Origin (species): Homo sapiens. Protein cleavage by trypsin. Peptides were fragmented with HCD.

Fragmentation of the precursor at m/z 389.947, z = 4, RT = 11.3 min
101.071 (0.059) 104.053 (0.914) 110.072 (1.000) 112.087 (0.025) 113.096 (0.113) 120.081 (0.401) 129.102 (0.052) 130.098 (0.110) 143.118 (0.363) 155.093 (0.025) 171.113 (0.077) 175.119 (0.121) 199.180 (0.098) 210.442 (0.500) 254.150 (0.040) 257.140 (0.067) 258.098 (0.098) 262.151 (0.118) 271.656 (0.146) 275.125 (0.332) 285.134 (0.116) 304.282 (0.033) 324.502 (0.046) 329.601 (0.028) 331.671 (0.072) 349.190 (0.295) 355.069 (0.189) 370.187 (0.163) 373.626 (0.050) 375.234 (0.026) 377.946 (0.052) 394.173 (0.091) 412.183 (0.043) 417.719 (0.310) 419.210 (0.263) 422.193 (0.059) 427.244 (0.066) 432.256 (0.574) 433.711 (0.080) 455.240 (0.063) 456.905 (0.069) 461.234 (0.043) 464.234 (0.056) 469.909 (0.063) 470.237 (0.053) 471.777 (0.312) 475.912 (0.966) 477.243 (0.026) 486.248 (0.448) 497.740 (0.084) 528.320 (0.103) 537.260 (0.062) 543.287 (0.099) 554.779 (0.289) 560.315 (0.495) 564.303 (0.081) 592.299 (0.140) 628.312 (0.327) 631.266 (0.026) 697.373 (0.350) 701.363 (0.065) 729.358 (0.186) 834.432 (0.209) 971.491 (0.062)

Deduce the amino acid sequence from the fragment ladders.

Precursor m/z 389.947 at 4+ works out to 1555.759 Da neutral mass.

y series (read from the C-terminus; start 19.018, water plus a proton):
y1 175.119: +156.101 = R
y2 262.151: +87.032 = S
y3 375.234: +113.083 = L/I
y4 432.256: +57.022 = G
y5 560.315: +128.059 = Q
y6 697.373: +137.058 = H
y7 834.432: +137.059 = H
y8 971.491: +137.059 = H
From the last y ion up to MH+: 585.28 = an unresolved gap

Partial sequence: (585.28 Da)HHHQGLSR. Any L could be I.

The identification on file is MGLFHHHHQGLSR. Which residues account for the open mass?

- MGLFH: calculated 585.273, observed 585.28
Its calculated mass is 1555.758 Da, and the precursor gives 1555.759.

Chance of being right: 0.99
Matched peaks:
ion	m/z
y1	175.119
y2	262.151
y3	375.234
y4	432.256
y5	560.315
y6	697.373
y6^2	349.190
y7	834.432
y7^2	417.719
y8	971.491
y8^2	486.248
y8^3	324.502
y9^2	554.779
y9^3	370.187
y10^2	628.312
y10^3	419.210
y11^3	456.905
y12^3	475.912
y5-17	543.287
y5-18^2	271.656
y8-18^2	477.243
internal GL-28	143.118
internal GL	171.113
internal FH-28	257.140
internal HH	275.125
internal FH	285.134
internal HHH	412.183
internal FHH	422.193
internal GLFH	455.240
imm Q	101.071
imm M	104.053
imm H	110.072
imm R-17	112.087
imm F	120.081